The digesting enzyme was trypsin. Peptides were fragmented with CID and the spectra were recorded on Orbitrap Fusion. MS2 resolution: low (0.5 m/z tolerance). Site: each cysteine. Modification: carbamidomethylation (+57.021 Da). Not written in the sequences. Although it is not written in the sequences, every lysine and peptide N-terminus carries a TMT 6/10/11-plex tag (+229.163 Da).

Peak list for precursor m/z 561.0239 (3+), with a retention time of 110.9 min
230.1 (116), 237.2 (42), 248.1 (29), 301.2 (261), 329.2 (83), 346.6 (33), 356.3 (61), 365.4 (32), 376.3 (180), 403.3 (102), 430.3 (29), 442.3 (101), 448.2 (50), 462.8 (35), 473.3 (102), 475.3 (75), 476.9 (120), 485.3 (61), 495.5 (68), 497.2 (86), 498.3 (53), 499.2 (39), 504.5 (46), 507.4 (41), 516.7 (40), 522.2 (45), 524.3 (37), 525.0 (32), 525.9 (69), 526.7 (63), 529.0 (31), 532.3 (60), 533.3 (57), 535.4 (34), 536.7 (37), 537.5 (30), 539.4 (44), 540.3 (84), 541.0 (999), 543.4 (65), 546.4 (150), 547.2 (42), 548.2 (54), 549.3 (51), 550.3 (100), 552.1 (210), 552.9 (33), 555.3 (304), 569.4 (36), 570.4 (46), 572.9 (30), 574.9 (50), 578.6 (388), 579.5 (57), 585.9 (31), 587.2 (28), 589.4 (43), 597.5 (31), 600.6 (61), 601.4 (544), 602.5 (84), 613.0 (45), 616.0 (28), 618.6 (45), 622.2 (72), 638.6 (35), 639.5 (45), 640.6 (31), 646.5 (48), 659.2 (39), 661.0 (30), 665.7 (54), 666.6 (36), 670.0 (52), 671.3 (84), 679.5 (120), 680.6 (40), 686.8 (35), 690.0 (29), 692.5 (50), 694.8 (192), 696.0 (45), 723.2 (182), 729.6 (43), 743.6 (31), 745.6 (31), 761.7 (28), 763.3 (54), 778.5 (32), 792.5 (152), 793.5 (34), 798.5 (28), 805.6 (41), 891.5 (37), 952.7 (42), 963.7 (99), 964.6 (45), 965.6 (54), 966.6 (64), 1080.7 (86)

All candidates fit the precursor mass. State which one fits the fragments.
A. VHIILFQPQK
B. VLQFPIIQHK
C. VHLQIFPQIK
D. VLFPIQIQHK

Candidate A. Matches among the b and y ions: 19 for A, 5 for B, 4 for C and 7 for D.

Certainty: 0.99
Peak annotations: 376.3 y1; 504.5 y2; 601.4 y3; 729.6 y4; 552.1 y7++; 329.2 b1; 692.5 b4; 805.6 b5; 403.3 b5++; 952.7 b6; 476.9 b6++; 1080.7 b7; 541.0 b7++; 301.2 a1 or y3++; 555.3 parent-H2O+++; 602.5 y3 isotope